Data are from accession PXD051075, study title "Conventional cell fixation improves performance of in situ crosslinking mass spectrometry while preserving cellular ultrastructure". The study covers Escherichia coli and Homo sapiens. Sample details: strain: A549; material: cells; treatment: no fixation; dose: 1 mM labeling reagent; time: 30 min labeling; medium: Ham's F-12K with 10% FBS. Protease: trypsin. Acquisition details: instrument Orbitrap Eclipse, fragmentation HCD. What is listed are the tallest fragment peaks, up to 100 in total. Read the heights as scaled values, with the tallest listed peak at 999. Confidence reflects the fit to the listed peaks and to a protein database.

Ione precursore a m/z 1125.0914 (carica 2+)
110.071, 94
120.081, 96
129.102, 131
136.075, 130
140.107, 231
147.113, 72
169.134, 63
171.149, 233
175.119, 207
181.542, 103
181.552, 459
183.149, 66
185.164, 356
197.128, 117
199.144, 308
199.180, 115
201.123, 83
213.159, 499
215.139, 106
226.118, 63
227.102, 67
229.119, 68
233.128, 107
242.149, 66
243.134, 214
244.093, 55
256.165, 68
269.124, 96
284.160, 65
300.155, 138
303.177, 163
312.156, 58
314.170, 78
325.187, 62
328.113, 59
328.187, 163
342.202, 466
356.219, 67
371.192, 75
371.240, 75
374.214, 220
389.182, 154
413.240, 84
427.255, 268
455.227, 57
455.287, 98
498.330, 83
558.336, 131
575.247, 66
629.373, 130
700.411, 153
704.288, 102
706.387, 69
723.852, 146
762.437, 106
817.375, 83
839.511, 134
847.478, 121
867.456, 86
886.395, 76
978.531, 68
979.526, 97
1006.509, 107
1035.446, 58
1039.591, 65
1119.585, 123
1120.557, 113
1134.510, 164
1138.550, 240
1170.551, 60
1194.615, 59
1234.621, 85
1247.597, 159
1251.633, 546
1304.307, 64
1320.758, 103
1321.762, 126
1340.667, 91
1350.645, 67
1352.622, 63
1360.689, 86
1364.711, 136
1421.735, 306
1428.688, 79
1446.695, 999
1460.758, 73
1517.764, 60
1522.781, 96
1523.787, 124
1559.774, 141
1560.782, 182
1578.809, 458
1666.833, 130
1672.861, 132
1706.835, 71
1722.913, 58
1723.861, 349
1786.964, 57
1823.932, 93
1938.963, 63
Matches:
1) VVLDVGSGTGILC(+57.02)MFAAK(+56.03)AGAR (confidence 90%)
Elemental formula: C98H165N27O29S2; Precursor error: -1.1 ppm; Share of listed intensity explained: 30%; Bond coverage: 16 of 21; Protein: Protein arginine N-methyltransferase 1 (PRMT1, Q99873); Neutral mass: 2248.168 Da; Order not shown by the fragments: L3-D4, S7-G8, C13-M14, G20-A21
Annotation: y1 (175.119); y3 (303.177); y4 (374.214); y5 (558.336); y6 (629.373); y7 (700.411); y8 (847.478); y10 (1138.550); y11 (1251.633); y12 (1364.711); y13 (1421.735); y14 (1522.781); y16 (1666.833); y17 (1723.861); b2 (199.144); b4 (427.255); y17-17 (1706.835); b10-18 (867.456); a2 (171.149); int(VLD) (328.187); imm. F (120.081); y14 iso1 (1523.787)